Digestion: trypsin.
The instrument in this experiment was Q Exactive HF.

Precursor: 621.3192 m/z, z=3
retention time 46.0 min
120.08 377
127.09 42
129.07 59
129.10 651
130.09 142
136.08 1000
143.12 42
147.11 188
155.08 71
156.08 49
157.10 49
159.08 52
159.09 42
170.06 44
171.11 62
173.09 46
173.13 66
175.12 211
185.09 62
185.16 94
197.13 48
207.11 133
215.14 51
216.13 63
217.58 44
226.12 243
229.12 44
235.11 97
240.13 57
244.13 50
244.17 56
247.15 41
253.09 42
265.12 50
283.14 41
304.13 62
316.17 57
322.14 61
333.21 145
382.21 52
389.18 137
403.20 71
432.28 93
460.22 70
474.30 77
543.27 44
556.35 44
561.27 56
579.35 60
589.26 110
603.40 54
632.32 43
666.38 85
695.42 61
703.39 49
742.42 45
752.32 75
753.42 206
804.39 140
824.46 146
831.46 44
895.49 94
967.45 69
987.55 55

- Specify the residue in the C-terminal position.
  Lysine [K].

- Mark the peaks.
  147.11 = y1 +K, 333.21 = y3 +SV, 432.28 = y4 +V, 579.35 = y5 +F, 666.38 = y6 +S, 753.42 = y7 +S, 824.46 = y8 +A, 895.49 = y9 +A, 216.13 = b2 +SK, 157.10 = b3^2+ +P, 804.39 = b7, 967.45 = b8 +Y, 129.10 = y1-18, 130.09 = y1-17, 159.08 = internal AS, 207.11 = internal YA-28, 226.12 = internal PQ, 235.11 = internal YA, 247.15 = internal FV, 304.13 = internal SSF-18, 322.14 = internal SSF, 389.18 = internal PQY, 460.22 = internal PQYA, 589.26 = internal PQYAE, 752.32 = internal PQYAEY, 120.08 = imm(F), 136.08 = imm(Y)

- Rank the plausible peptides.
  SKPQYAEYAASSFVSVK
Reliability: 90%
Other contenders: n/a